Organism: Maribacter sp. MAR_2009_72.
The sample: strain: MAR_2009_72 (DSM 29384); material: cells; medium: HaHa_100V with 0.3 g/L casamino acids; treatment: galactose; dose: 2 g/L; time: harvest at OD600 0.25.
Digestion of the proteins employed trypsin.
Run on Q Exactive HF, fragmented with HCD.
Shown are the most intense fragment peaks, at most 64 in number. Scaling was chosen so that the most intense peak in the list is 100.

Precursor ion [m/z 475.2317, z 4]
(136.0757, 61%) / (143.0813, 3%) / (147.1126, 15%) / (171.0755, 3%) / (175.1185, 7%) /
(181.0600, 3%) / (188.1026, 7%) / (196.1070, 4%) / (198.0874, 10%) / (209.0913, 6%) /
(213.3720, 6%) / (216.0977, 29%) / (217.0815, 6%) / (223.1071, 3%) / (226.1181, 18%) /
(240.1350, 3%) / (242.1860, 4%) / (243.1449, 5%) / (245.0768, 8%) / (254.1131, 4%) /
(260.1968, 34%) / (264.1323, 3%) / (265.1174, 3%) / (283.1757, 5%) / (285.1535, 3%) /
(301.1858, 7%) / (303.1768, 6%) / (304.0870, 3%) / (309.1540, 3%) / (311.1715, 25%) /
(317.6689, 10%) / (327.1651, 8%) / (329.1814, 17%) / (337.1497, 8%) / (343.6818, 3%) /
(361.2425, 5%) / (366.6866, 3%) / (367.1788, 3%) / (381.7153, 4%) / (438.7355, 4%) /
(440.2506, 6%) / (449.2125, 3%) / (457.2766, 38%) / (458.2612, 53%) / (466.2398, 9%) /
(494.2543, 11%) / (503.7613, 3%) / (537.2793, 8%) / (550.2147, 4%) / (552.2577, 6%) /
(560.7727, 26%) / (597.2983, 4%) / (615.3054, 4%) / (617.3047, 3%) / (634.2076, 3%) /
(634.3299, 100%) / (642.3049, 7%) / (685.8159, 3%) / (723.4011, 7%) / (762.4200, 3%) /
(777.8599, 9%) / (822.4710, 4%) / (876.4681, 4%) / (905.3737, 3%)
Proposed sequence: NTKPSSYDENKPAYQR, 0.99
Modified residues: none; Error: +0.6 ppm; Bonds covered: 12 of 15; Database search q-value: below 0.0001
Peak identities:
634.3299,y5
136.0757,imm(Y)
216.0977,b2
560.7727,y9^2
494.2543,y8-H2O^2
198.0874,b2-H2O
317.6689,y5^2
777.8599,y13^2
466.2398,y3
537.2793,y4
327.1651,b3-NH3
245.0768,int. DE
188.1026,a2
175.1185,y1
642.3049,y10^2
552.2577,y9-NH3^2
303.1768,y2
217.0815,int. DE-CO
243.1449,int. NK
597.2983,b6-H2O
876.4681,y7
550.2147,int. PSSYD
381.7153,y6^2
615.3054,b6
438.7355,y7^2
449.2125,y3-NH3
762.4200,y6
685.8159,y11^2
309.1540,y5-NH3^2
617.3047,y5-NH3